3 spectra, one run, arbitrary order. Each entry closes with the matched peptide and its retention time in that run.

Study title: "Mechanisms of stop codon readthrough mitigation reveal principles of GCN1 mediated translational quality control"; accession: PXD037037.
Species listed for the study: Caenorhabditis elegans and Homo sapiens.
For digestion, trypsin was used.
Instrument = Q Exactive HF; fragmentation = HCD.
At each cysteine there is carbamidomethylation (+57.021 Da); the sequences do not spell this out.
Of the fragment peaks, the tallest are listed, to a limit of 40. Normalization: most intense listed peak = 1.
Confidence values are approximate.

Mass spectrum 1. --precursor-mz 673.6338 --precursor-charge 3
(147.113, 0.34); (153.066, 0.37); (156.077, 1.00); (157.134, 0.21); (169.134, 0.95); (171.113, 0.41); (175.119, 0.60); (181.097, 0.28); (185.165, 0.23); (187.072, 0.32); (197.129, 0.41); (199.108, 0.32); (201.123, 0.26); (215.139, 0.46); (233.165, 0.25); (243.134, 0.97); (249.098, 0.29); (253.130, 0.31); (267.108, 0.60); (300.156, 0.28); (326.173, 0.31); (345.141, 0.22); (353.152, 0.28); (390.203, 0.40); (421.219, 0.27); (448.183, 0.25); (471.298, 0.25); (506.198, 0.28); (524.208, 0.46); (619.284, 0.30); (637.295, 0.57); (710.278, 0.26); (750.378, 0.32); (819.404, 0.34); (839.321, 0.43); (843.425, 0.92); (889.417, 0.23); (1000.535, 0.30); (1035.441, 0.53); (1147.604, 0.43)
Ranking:
- EHQELLSM(ox)PVEFDYEH (confidence 0.98)
Identified fragments:
y1	156.077
b2	267.108
b5	637.295
y8	1035.441
b4	524.208
y6	839.321
b7-H2O	819.404
b6	750.378
internal PVE	326.173
b5-H2O	619.284
b2-H2O	249.098
b4-H2O	506.198
y5	710.278
y3	448.183
RT (min): 109.6

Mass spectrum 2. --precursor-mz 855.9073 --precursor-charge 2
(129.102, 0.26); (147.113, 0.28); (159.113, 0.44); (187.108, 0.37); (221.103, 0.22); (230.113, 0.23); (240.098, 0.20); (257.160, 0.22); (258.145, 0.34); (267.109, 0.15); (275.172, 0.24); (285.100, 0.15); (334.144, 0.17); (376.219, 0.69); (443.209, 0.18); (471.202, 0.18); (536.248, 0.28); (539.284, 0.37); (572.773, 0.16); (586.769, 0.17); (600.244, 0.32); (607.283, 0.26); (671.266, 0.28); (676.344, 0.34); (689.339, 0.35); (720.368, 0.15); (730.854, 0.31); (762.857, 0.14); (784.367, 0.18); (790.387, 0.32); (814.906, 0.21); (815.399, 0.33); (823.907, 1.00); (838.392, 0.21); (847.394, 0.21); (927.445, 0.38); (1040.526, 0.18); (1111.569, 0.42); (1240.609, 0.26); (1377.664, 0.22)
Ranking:
- SVM(ox)HEALHNHYTQK (confidence 0.99)
Identified fragments:
precursor-CH4SO^2	823.907
y3	376.219
a2	159.113
y9	1111.569
y7	927.445
b2	187.108
y4	539.284
y11^2	689.339
y2-NH3	258.145
y5	676.344
y6	790.387
b5	600.244
y12-CH4SO^2	730.854
b5-CH4SO	536.248
y1	147.113
y10	1240.609
b6-CH4SO	607.283
y1-H2O	129.102
y2	275.172
internal TQ	230.113
y2-H2O	257.160
y11	1377.664
precursor-NH3^2	847.394
a4	443.209
b4	471.202
b7	784.367
y8	1040.526
b3	334.144
b10^2	586.769
b7-CH4SO	720.368
internal M(ox)H	285.100
internal HE	267.109
y12^2	762.857
RT (min): 16.6

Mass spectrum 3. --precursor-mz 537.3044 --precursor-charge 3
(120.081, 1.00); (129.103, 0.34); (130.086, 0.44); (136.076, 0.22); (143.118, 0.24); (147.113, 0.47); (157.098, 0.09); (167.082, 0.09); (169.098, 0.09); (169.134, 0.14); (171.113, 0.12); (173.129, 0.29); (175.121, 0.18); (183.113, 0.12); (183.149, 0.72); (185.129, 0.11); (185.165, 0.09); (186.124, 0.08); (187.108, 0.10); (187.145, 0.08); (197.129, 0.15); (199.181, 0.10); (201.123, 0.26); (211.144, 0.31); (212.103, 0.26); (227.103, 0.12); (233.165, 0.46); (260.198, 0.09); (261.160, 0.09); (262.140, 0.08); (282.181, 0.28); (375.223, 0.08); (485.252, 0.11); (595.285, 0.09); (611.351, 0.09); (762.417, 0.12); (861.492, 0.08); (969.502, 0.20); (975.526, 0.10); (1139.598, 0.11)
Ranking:
- FLPIAVGTAEHVLDK (confidence 0.99)
Identified fragments:
imm F	120.081
y1	147.113
a2	233.165
y1-NH3	130.086
y1-H2O	129.103
internal PIA	282.181
y9	969.502
y9^2	485.252
y11	1139.598
y5	611.351
b2	261.160
y3	375.223
y2	262.140
RT (min): 134.4